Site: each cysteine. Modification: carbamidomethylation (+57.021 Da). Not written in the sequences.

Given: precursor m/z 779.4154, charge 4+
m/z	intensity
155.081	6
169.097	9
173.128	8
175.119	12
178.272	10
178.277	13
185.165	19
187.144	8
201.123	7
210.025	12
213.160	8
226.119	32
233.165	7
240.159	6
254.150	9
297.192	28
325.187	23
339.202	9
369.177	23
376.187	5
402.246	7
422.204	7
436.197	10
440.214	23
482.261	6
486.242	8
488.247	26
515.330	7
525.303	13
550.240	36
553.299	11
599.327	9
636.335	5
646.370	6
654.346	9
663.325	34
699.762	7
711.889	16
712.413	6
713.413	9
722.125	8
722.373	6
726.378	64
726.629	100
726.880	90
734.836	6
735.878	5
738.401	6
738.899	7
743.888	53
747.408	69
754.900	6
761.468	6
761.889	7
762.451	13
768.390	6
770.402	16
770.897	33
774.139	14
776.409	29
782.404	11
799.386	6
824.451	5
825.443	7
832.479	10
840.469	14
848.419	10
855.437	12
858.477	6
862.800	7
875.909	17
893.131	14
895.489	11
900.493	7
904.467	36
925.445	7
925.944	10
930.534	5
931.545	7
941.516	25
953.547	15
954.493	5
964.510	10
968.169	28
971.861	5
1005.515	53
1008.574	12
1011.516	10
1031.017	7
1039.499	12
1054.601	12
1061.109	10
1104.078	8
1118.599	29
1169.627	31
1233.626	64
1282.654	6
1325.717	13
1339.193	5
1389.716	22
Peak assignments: 185.165 [a2], 213.160 [b2], 488.247 [y8++], 726.378 [y25++++], 726.629 [y25++++ isotope], 726.880 [y25++++ 2nd isotope], 734.836 [y12++], 762.451 [b7-H2O], 848.419 [y14++], 855.437 [y22+++], 893.131 [y23+++], 953.547 [b17-H2O++], 954.493 [y16++], 968.169 [y25+++], 1011.516 [y17++], 1282.654 [y22++], 1339.193 [y23++]
Shortlist:
  VIPQLTQEAINVIVKNYTDLRNDDNTK 90%
PTMs: none; Molecular formula: C135H224N38O46; Calculated mass: 3113.6357 Da; Matched intensity: 26%; Bonds covered: 8 of 26; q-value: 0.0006; Protein: DNA replication licensing factor MCM3 (MCM3, P24279); Neutral mass: 3113.632 Da; Residues whose order the peaks leave open: V1-I2, P3-Q4, T6-I10, V12-I13, V14-K15, N16-D19, L20-K27

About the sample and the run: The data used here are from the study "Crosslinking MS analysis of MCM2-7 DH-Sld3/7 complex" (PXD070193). The sample comes from Saccharomyces cerevisiae. Crosslinking mass spectrometry was used to check the 3D organisation of the phosphorylated MCM2-7 double hexamer bound to Sld3-Sld7, especially the flexible Sld3/7 regions, in support of cryo-EM models. A single BS3-crosslinked preparation was digested and fractionated by size exclusion chromatography, and each fraction was analysed by LC-MS/MS, with some fractions injected twice. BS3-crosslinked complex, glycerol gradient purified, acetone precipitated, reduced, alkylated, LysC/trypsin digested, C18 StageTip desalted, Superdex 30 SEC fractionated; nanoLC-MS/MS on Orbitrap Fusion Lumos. The sample: run type: fraction series; material: purified MCM2-7 double hexamer-Sld3/Sld7 protein complex; treatment: BS3 crosslinking; dose: 5 mM BS3; extract: tryptic peptides, size exclusion enriched crosslinked peptides; fraction: SEC fraction 7. Digestion of the proteins employed trypsin. Measurements were performed with Orbitrap Fusion Lumos as the instrument.